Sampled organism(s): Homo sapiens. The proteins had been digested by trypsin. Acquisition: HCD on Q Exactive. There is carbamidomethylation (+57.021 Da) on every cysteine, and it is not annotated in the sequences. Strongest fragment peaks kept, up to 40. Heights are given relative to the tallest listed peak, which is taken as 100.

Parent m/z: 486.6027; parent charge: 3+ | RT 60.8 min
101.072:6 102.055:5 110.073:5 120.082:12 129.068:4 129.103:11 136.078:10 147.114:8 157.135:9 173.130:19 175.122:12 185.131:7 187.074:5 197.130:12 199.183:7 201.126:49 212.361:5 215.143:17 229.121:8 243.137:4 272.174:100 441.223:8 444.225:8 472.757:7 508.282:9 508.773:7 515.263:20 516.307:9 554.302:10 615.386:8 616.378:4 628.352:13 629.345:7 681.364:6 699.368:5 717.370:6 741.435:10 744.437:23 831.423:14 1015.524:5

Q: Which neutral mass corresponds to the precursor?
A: 1456.786 Da, which is the difference m/z − 1.00728 multiplied by 3.

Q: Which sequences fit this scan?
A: EISLALNYLHER - near certain, 99%

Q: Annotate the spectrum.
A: 102.055 (a1), 110.073 (H immonium), 136.078 (Y immonium), 175.122 (y1), 215.143 (a2), 243.137 (b2), 441.223 (y3), 472.757 (y7²⁺), 508.282 (y8²⁺), 554.302 (y4), 699.368 (y5-H2O), 717.370 (y5), 741.435 (b7), 831.423 (y6), 1015.524 (y8)

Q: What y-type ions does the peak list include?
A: y1, y3, y4, y5, y6, y7 and y8.